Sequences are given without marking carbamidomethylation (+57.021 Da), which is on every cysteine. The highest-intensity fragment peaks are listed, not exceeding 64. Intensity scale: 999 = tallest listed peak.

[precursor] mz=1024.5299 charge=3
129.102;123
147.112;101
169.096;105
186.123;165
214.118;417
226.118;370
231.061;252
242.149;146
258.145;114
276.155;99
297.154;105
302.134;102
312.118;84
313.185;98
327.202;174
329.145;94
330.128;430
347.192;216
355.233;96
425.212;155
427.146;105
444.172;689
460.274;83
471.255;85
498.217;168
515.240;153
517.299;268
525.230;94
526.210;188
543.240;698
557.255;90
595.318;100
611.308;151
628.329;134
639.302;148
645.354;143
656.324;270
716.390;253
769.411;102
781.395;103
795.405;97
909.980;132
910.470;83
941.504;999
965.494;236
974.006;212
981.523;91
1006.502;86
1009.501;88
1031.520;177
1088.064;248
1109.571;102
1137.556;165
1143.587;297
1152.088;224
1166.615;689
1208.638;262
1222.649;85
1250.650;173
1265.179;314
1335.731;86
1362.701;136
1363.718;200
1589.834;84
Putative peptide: DDVNVLIQLDQGGREGPVPQPQAQGLAEK (0.99)
Modifications: none; Formula: C131H215N39O46; Monoisotopic mass: 3070.5683 Da; Backbone bonds with an ion: 19 of 28; Precursor neutral mass: 3070.568 Da; Order taken from the database: G12-V18, P19-Q20, P21-Q22
Interpreted peaks: y1-H2O = 129.10; y1 = 147.11; int(VN-CO) = 186.12; int(VN) = 214.12; int(PQ) = 226.12; b2 = 231.06; int(IQ) = 242.15; y2-H2O = 258.15; y2 = 276.16; int(PQA) = 297.15; a3 = 302.13; b3-H2O = 312.12; int(VNV) = 313.19; int(NVL) = 327.20; int(DVN) = 329.15; b3 = 330.13; y3 = 347.19; int(LIQ) = 355.23; int(QPQA) = 425.21; b4-NH3 = 427.15; b4 = 444.17; y4 = 460.27; y9 2+ = 471.26; y5 = 517.30; b5-H2O = 525.23; b5-NH3 = 526.21; b5 = 543.24; int(PQAQGL) = 595.32; y6-NH3 = 628.33; b6-NH3 = 639.30; y6 = 645.35; b6 = 656.32; y7 = 716.39; b7 = 769.41; y18 2+ = 909.98; y9 = 941.50; y19-NH3 2+ = 965.49; y19 2+ = 974.01; y20 2+ = 1031.52; y21 2+ = 1088.06; y22-NH3 2+ = 1143.59; y22 2+ = 1152.09; y11 = 1166.62; y23 2+ = 1208.64; y24 2+ = 1265.18

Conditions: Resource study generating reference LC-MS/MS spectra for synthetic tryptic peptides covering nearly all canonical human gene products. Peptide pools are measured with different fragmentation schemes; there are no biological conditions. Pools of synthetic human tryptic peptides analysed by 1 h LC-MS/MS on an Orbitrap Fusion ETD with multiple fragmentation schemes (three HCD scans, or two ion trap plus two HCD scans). Sample conditions: run type: standard. Fragmentation was carried out by HCD. Sample: chemically synthesised peptides.